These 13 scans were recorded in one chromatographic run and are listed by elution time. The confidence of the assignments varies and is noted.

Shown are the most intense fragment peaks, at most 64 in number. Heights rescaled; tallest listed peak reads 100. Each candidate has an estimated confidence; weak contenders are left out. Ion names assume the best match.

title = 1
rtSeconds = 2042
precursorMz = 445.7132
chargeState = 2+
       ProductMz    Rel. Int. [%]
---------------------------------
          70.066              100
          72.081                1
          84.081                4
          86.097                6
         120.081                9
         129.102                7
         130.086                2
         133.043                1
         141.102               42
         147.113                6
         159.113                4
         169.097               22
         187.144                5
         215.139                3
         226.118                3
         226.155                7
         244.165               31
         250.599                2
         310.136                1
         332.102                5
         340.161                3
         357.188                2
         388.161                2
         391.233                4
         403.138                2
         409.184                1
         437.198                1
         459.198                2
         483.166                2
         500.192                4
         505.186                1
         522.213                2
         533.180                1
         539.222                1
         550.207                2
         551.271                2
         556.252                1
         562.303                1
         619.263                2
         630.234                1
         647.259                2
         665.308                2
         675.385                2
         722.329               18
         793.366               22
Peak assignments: y1 (147.11), y2 (244.17), y3 (391.23), y5 (665.31), y6 (722.33), y7 (793.37), b2 (169.10), b3 (226.12), b4 (340.16), b5 (500.19), b6 (647.26), y1-H2O (129.10), y1-NH3 (130.09), y2-H2O (226.16), b5-NH3 (483.17), b6-NH3 (630.23), a2 (141.10), a6 (619.26), p-NH3++ (437.20), GNC[+57.0215] internal (332.10), AGNC[+57.0215] internal (403.14), immonium P (70.07), immonium K-NH3 (84.08), immonium F (120.08), immonium C(cam) (133.04)
Best hit: PAGNC[+57.0215]FPK [0.99]
PTMs: carbamidomethylation on C5
Monoisotopic mass: 889.4116 Da

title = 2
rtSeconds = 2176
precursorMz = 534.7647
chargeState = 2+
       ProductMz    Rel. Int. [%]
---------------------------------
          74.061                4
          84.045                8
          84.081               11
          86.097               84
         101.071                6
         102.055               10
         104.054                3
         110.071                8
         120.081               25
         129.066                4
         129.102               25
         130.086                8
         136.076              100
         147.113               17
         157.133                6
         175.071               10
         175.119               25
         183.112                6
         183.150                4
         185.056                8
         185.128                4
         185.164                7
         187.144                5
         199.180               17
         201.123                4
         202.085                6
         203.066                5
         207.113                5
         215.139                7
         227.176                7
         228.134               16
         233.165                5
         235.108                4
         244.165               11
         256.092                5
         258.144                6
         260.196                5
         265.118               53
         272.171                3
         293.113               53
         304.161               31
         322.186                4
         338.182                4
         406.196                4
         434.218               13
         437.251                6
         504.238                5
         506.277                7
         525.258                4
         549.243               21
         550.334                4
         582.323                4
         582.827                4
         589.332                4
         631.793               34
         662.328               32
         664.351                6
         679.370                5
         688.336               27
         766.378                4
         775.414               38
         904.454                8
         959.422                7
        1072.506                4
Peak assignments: y1 (175.12), y3 (434.22), y4 (549.24), y5 (662.33), y6 (775.41), y7 (904.45), b2 (293.11), b3 (406.20), a2 (265.12), p-H2O++ (525.26), IL-CO internal (199.18), IL internal (227.18), immonium E-H2O (84.05), immonium L/I (86.10), immonium E (102.06), immonium Y (136.08)
Best hit: YEILDC[+57.0215]VR as its M+1 isotope [0.99]
PTMs: carbamidomethylation on C6
Monoisotopic mass: 1066.5117 Da

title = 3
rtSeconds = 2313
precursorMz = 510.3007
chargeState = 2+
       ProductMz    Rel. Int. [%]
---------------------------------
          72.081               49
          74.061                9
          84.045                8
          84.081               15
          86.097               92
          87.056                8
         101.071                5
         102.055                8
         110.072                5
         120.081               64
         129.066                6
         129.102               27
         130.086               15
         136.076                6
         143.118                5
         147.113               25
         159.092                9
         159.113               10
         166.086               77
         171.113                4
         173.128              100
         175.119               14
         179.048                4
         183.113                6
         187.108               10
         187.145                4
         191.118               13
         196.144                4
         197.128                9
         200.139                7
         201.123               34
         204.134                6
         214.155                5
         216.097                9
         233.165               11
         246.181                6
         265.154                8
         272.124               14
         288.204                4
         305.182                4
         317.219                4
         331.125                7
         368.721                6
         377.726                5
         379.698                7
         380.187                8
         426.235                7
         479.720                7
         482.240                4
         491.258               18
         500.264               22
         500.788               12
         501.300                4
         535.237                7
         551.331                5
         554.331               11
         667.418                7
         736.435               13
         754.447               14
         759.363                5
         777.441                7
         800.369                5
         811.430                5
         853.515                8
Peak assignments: y1 (166.09), y2 (265.15), b5 (554.33), b6 (667.42), b7 (754.45), b7++ (377.73), b8 (853.52), b7-H2O (736.44), b7-H2O++ (368.72), PTQV internal (426.24), immonium V (72.08), immonium T (74.06), immonium Q-NH3 (84.05), immonium K-NH3 (84.08), immonium L/I (86.10), immonium Q (101.07), immonium F (120.08)
Best hit: KPTQVISVF as its M+1 isotope [0.95]
PTMs: none
Monoisotopic mass: 1017.5859 Da

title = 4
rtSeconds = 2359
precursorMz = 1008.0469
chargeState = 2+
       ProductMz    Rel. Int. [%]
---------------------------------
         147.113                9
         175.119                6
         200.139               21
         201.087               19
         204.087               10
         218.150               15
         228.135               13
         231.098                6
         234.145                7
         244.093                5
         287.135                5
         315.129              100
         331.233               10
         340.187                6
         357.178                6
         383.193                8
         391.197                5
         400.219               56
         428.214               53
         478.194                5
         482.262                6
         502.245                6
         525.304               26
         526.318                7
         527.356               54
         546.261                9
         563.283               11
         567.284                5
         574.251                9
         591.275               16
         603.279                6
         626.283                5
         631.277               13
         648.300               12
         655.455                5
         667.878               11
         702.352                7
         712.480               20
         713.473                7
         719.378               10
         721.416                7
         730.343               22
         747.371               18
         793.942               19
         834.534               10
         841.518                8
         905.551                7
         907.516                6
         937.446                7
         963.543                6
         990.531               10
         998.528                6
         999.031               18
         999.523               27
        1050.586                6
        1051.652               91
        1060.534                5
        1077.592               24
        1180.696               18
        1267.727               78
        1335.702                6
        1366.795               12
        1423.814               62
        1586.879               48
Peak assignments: y1 (147.11), y2 (218.15), y3 (331.23), y5 (527.36), y6 (655.46), y8 (841.52), y10 (1051.65), y11 (1180.70), y12 (1267.73), y13 (1366.80), y14 (1423.81), y15 (1586.88), y15++ (793.94), y17++ (907.52), b2 (201.09), b3 (315.13), b4 (428.21), b5 (591.28), b6 (648.30), b7 (747.37), y2-H2O (200.14), b5-NH3 (574.25), b6-NH3 (631.28), b7-NH3 (730.34), a3 (287.14), a4 (400.22), a5 (563.28), a7 (719.38), p-NH3++ (999.03), NI internal (228.14), EN internal (244.09), EPL internal (340.19), ENI internal (357.18), NIY internal (391.20), PLEGK internal (525.30)
Best hit: AENIYGVSEPLEGKPVIAK as its M+1 isotope [0.99]
PTMs: none
Monoisotopic mass: 2013.0783 Da

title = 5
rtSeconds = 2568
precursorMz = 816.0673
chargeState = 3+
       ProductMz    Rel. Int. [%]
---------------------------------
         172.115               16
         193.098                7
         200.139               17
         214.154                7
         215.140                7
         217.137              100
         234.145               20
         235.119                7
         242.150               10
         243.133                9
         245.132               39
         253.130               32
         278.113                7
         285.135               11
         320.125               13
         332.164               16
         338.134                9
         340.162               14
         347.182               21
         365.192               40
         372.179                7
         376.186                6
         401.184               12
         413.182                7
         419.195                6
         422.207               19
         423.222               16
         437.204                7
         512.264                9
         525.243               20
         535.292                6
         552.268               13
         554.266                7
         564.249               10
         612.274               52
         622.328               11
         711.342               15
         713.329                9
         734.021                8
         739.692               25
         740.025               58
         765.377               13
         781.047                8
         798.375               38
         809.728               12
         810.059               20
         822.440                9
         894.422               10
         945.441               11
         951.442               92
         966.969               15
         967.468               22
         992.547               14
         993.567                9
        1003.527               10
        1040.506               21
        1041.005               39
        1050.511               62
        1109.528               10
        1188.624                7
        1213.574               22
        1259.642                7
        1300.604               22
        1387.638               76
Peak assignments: y2 (234.15), y4 (422.21), y5 (535.29), y6 (622.33), y8 (822.44), y10 (992.55), y19++ (966.97), y21+++ (739.69), b3 (365.19), b4 (512.26), b20++ (1040.51), b3-H2O (347.18), a2 (200.14), p-NH3+++ (809.73), y21+++ isotope (740.03), p-NH3+++ isotope (810.06), y19++ isotope (967.47), b20++ isotope (1041.01)
Best hit: NLHFSNLQC[+57.0215]SGGHGLSLSIGMSK as its M+2 isotope [0.90]
PTMs: carbamidomethylation on C9
Monoisotopic mass: 2443.1736 Da

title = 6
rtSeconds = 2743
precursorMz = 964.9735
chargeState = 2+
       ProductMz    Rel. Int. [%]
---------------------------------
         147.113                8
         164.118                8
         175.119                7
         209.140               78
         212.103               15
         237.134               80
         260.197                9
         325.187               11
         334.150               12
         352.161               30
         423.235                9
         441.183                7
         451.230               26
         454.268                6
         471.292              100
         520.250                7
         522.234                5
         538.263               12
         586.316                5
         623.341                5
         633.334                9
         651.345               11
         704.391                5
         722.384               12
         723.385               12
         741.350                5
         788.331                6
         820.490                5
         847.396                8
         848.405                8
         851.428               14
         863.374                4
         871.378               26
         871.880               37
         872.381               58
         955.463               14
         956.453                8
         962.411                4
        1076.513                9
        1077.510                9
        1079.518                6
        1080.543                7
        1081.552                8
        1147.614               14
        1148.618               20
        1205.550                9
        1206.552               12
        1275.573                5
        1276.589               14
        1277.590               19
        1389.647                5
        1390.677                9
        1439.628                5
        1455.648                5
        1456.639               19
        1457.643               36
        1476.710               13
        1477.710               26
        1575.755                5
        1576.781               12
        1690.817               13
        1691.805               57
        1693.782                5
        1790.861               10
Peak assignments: y1 (147.11), y2 (260.20), y4 (471.29), y5 (586.32), y7 (847.40), b2 (237.13), b3 (352.16), b4 (451.23), b5 (538.26), b6 (651.35), b7 (722.38), b8 (851.43), b13 (1455.65), y4-NH3 (454.27), b3-H2O (334.15), b5-H2O (520.25), b6-H2O (633.33), a2 (209.14), a4 (423.24), PN internal (212.10), PNL internal (325.19), b7 isotope (723.39), y7 isotope (848.41), b13 isotope (1456.64), b13 2nd isotope (1457.64)
Best hit: HVDVSLAELDC[+57.0215]TDPNLK as its M+3 isotope [0.99]
PTMs: carbamidomethylation on C11
Monoisotopic mass: 1924.9200 Da

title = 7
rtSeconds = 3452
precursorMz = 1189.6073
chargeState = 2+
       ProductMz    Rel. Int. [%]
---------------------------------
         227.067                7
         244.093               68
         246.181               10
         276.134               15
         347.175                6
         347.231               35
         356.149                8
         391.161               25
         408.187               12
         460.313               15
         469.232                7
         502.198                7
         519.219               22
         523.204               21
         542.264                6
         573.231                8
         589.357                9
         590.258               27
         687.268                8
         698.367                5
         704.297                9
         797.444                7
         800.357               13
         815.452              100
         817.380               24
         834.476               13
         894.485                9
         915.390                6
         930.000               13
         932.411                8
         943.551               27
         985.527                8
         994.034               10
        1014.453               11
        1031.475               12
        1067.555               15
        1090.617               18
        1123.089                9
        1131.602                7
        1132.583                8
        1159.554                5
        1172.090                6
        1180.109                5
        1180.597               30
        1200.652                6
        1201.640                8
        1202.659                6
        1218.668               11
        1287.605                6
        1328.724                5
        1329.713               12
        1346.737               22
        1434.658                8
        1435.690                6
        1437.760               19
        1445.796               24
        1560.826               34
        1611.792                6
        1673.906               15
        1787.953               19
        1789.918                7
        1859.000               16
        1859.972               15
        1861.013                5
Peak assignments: y2 (246.18), y3 (347.23), y4 (460.31), y5 (589.36), y7 (815.45), y8 (943.55), y9 (1090.62), y10 (1218.67), y11 (1346.74), y12 (1445.80), y13 (1560.83), y14 (1673.91), y15 (1787.95), y15++ (894.49), y16 (1859.00), y16++ (930.00), y17++ (994.03), y18++ (1067.56), y19++ (1131.60), b2 (244.09), b3 (391.16), b4 (519.22), b5 (590.26), b6 (704.30), b7 (817.38), b8 (932.41), b9 (1031.48), b10 (1159.55), b11 (1287.61), b12 (1434.66), y7-H2O (797.44), y10-H2O (1200.65), y10-NH3 (1201.64), y11-H2O (1328.72), y11-NH3 (1329.71), y17-NH3++ (985.53), y19-NH3++ (1123.09), b2-NH3 (227.07), b4-NH3 (502.20), b5-NH3 (573.23), b6-NH3 (687.27), b7-NH3 (800.36), b8-NH3 (915.39), b9-NH3 (1014.45), p-H2O++ (1180.11), p-NH3++ (1180.60), QF internal (276.13), PEEI internal (469.23)
Best hit: DQFQANLDVQQFKPEEITVK as its M+1 isotope [0.99]
PTMs: none
Monoisotopic mass: 2376.1961 Da

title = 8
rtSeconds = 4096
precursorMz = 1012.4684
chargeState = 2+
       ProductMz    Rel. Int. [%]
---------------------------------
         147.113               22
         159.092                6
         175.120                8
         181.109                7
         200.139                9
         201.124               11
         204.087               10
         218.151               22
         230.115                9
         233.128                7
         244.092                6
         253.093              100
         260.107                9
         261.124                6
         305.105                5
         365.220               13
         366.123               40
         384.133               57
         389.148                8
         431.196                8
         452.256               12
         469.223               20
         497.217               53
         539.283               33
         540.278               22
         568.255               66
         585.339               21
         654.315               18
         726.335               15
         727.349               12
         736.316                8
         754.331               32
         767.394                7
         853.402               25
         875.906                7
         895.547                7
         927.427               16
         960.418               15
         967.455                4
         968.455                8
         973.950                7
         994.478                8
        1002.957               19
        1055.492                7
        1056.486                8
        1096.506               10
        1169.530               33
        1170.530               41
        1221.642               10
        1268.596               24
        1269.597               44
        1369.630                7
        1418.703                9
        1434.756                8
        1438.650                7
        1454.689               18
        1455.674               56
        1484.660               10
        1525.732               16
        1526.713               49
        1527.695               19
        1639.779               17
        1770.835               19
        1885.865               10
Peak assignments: y1 (147.11), y2 (218.15), y3 (365.22), y4 (452.26), y5 (539.28), y6 (654.32), y7 (767.39), y8 (927.43), y9 (1055.49), y10 (1169.53), y11 (1268.60), y12 (1454.69), y13 (1525.73), b2 (253.09), b3 (384.13), b4 (497.22), b5 (568.26), b6 (754.33), b7 (853.40), b8 (967.46), y2-H2O (200.14), y2-NH3 (201.12), b3-H2O (366.12), b6-H2O (736.32), a4 (469.22), a6 (726.34), p-NH3++ (1002.96), C[+57.0215]LD internal (389.15), DMLA internal (431.20), immonium W (159.09), b8 isotope (968.46), y9 isotope (1056.49), y10 isotope (1170.53), y11 isotope (1269.60)
Best hit: HDMLAWVNQC[+57.0215]LDSSFAK as its M+2 isotope [0.98]
PTMs: carbamidomethylation on C10
Monoisotopic mass: 2020.9135 Da

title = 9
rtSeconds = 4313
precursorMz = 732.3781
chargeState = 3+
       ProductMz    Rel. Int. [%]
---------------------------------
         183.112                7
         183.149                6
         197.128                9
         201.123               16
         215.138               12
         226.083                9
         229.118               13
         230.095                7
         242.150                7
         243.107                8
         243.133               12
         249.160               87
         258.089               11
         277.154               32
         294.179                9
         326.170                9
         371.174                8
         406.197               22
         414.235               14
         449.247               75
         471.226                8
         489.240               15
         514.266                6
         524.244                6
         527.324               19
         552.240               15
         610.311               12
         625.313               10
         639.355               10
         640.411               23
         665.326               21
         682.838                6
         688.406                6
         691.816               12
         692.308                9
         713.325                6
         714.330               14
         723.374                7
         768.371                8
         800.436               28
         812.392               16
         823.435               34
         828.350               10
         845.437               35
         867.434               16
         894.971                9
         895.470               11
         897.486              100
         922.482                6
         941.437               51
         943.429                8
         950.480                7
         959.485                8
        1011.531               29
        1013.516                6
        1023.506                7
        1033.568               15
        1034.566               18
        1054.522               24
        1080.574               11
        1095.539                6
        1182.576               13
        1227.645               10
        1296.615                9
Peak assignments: y2 (294.18), y5 (639.36), y7 (823.44), y10 (1080.57), y11 (1227.65), y15++ (845.44), y16++ (894.97), y17++ (959.49), b2 (277.15), b3 (406.20), y17-H2O++ (950.48), a2 (249.16), EVP internal (326.17), y16++ isotope (895.47)
Best hit: YIEVPLDHFSAVPSPTFFK as its M+1 isotope [0.90]
PTMs: none
Monoisotopic mass: 2193.1146 Da

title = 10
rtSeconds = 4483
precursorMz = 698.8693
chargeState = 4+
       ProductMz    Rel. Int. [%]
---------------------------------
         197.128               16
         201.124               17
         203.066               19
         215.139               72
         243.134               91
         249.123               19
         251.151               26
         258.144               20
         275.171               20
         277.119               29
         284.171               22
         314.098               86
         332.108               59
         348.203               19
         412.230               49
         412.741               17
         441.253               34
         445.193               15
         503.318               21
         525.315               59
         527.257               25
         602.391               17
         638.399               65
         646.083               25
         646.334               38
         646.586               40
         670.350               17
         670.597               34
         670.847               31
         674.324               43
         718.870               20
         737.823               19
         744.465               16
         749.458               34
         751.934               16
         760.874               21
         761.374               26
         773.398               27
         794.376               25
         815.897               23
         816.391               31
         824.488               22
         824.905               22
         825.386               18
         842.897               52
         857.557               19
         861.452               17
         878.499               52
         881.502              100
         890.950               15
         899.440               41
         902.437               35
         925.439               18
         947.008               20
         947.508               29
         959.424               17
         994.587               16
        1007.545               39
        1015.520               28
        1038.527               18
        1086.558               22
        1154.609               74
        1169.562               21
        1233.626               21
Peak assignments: y2 (275.17), y3 (412.23), y4 (525.32), y5 (638.40), y6 (824.49), y6++ (412.74), y7 (881.50), y7++ (441.25), y8 (994.59), y21++++ (646.08), y22++++ (670.35), b3 (348.20), b8 (925.44), b9 (1038.53), b10 (1169.56), b14++ (842.90), b15++ (899.44), y2-NH3 (258.14), y21++++ isotope (646.33), y21++++ 2nd isotope (646.59), y22++++ isotope (670.60), y22++++ 2nd isotope (670.85)
Best hit: IPHLYEGDLMKEEELLGWLLHQK as its M+1 isotope [0.99]
PTMs: none
Monoisotopic mass: 2790.4415 Da

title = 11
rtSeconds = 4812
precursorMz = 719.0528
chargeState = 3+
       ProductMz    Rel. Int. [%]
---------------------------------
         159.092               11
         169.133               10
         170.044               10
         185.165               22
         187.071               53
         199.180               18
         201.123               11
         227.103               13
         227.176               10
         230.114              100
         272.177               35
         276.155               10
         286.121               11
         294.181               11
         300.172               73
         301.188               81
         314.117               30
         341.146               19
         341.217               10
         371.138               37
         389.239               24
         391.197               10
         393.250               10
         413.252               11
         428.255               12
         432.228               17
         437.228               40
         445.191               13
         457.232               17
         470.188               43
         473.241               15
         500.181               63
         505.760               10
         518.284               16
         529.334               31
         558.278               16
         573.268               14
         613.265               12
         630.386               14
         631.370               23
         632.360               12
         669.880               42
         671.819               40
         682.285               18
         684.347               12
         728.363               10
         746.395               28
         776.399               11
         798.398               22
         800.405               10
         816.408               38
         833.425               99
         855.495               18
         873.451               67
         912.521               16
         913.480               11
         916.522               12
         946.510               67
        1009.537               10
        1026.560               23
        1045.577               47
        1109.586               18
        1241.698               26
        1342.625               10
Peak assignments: y2 (276.16), y3 (389.24), y4 (518.28), y5 (631.37), y6 (746.40), y7 (833.43), y8 (946.51), y9 (1045.58), y11 (1241.70), y12++ (669.88), b2 (300.17), b3 (413.25), b8 (816.41), b11 (1109.59), b6-H2O (684.35), b8-H2O (798.40), a2 (272.18), PPV internal (294.18), PPVV internal (393.25), SDIE internal (445.19), immonium W (159.09)
Best hit: LWIGTMGGPPVVISDIELEK as its M+1 isotope [0.99]
PTMs: none
Monoisotopic mass: 2153.1442 Da

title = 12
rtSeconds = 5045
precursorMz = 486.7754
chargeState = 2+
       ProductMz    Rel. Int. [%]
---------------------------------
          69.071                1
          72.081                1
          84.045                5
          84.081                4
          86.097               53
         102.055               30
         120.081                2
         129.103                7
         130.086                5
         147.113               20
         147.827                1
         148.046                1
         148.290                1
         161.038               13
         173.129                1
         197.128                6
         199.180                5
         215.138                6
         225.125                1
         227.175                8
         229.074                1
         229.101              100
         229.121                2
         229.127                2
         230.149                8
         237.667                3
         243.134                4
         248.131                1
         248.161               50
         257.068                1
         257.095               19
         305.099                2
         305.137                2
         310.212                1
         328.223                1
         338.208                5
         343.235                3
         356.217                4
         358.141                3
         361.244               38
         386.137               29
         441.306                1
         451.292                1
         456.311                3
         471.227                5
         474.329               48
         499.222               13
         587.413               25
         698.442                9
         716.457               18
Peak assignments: y1 (147.11), y2 (248.16), y3 (361.24), y4 (474.33), y4++ (237.67), y5 (587.41), y6 (716.46), b2 (257.10), b3 (386.14), b4 (499.22), y1-H2O (129.10), y1-NH3 (130.09), y2-H2O (230.15), y3-H2O (343.24), y6-H2O (698.44), a2 (229.10), a3 (358.14), a4 (471.23), LT-H2O internal (197.13), IL-CO internal (199.18), LT internal (215.14), IE-H2O internal (225.13), IL internal (227.18), IE internal (243.13), LLT-H2O internal (310.21), LLT internal (328.22), IEI-H2O internal (338.21), IEI internal (356.22), ILLT internal (441.31), immonium E-H2O (84.05), immonium K-NH3 (84.08), immonium L/I (86.10), immonium E (102.06)
Best hit: C[+39.9949]IEILLTK [0.70]

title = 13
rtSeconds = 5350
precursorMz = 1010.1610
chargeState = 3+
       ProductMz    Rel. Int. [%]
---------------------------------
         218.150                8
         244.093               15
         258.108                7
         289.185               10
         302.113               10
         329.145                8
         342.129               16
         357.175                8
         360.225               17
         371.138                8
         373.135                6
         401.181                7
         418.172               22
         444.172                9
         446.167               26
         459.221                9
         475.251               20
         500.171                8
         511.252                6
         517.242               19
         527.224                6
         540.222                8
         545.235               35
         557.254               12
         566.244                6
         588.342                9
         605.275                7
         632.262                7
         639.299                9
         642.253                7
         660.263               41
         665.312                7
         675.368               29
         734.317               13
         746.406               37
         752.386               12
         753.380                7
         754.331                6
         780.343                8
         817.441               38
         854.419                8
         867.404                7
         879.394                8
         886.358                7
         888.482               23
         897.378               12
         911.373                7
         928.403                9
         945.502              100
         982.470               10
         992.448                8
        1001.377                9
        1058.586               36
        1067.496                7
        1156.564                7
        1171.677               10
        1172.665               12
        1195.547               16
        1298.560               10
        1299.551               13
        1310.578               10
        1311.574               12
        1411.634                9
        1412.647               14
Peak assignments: y2 (218.15), y3 (289.19), y4 (360.23), y5 (475.25), y6 (588.34), y7 (675.37), y8 (746.41), y9 (817.44), y10 (888.48), y11 (945.50), y12 (1058.59), y13 (1171.68), b4 (446.17), b5 (545.24), b6 (660.26), b8 (886.36), b9 (1001.38), b12 (1298.56), b13 (1411.63), b5-H2O (527.22), b6-H2O (642.25), a4 (418.17), a5 (517.24), EN internal (244.09), DAA internal (258.11), DW internal (302.11), DAAA internal (329.15), DPE internal (342.13), NEL internal (357.18), ENE internal (373.14), DWV internal (401.18), AENE internal (444.17), PEDPTV internal (639.30), b13 isotope (1412.65)
Best hit: GSDWVDPEDPTVIAENELLGAAASIDAAAK as its M+3 isotope [0.80]; alternatively GSDWVDPEDPTVIAEN[+0.9840]ELLGAAASIDAAAK as its M+2 isotope [0.15]
The extra dalton could be deamidation or an isotope peak.

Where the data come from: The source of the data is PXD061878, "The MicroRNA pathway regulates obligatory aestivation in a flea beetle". The sample was sourced from Psylliodes chrysocephalus. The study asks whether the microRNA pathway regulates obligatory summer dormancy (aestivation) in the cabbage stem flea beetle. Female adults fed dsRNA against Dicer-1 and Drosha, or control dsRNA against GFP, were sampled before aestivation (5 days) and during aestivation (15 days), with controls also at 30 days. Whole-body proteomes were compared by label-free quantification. The sample: material: whole body, adult females (pool of 4). The peptides come from proteins digested with trypsin. The instrument in this experiment was Q Exactive; ions were fragmented by HCD.